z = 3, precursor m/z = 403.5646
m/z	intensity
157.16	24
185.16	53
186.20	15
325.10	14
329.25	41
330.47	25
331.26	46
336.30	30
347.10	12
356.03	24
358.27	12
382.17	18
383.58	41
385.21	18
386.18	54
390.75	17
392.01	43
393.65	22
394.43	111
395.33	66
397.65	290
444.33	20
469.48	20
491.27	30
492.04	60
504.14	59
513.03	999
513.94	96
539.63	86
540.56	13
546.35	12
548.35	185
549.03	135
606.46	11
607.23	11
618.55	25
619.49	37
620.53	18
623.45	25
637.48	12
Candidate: LASQVHEIVGR
Reliability: very likely, 90%
Chemical formula: C52H89N17O16; Error: +3.8 ppm; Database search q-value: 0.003; Measured neutral mass: 1207.672 Da
Marked peaks:
331.26  y3
444.33  y4
469.48  y8^2
513.03  y9^2
548.35  y10^2
185.16  b2
539.63  y10-H2O^2 or y10-NH3^2
397.65  p-H2O^3

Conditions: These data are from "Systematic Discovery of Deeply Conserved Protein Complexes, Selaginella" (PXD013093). The biological source of the sample is Selaginella moellendorffii. Experimental condition: run type: fraction series; material: green tissue; extract: native protein extract, size exclusion chromatography; fraction: SEC fraction 03. The peptides come from proteins digested with trypsin. The peptides were measured on Orbitrap Fusion Lumos. Low-resolution MS/MS; allow 0.5 m/z on fragment masses.